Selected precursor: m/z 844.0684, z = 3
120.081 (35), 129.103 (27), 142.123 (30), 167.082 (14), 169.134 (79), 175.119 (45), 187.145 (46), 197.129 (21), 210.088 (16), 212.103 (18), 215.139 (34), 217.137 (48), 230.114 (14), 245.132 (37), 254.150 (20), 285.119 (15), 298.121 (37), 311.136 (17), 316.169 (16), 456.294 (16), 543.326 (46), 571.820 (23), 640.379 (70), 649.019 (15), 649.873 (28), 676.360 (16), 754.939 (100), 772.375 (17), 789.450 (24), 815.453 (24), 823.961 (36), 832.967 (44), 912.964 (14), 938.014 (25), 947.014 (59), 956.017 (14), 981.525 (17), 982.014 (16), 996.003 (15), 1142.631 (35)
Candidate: LTGTS[+79.9663]PMSS[+79.9663]PIRPGYGKPSPLAR
Match confidence: strong
Not ruled out: LTGT[+79.9663]SPMSS[+79.9663]PIRPGYGKPSPLAR [very weak]
Positional isomers that this scan does not fully resolve.
Elemental formula: C104H174N30O37P2S; Precursor error: -0.7 ppm; Bond coverage: 9 of 22; Measured neutral mass: 2529.183 Da
Annotation, assuming the first:
120.081 35 unknown
129.103 27 unknown
142.123 30 unknown
167.082 14 unknown
169.134 79 unknown
175.119 45 y1
187.145 46 a2
197.129 21 b2-H2O
210.088 16 unknown
212.103 18 unknown
215.139 34 b2
217.137 48 unknown
230.114 14 unknown
245.132 37 unknown
254.150 20 b3-H2O
285.119 15 unknown
298.121 37 unknown
311.136 17 unknown
316.169 16 unknown
456.294 16 y4
543.326 46 y5
571.820 23 y11++
640.379 70 y6
649.019 15 unknown
649.873 28 y12++
676.360 16 unknown
754.939 100 y14++
772.375 17 unknown
789.450 24 y15-H3PO4++
815.453 24 unknown
823.961 36 unknown
832.967 44 y16-H3PO4++
912.964 14 unknown
938.014 25 unknown
947.014 59 y18-H3PO4++
956.017 14 unknown
981.525 17 unknown
982.014 16 unknown
996.003 15 y18++
1142.631 35 y11

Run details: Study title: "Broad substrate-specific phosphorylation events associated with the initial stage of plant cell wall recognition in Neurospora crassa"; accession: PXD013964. The analysed material came from Neurospora crassa. Conditions of this sample: strain: FGSC 2489; genotype: wild type; medium: Vogel's salts, pre-grown on 2% sucrose; treatment: D-galacturonic acid + L-rhamnose; dose: 1 mM each; time: 2 minute; extract: IMAC phosphopeptide enrichment. Proteins were digested with trypsin. The instrument used was Q Exactive.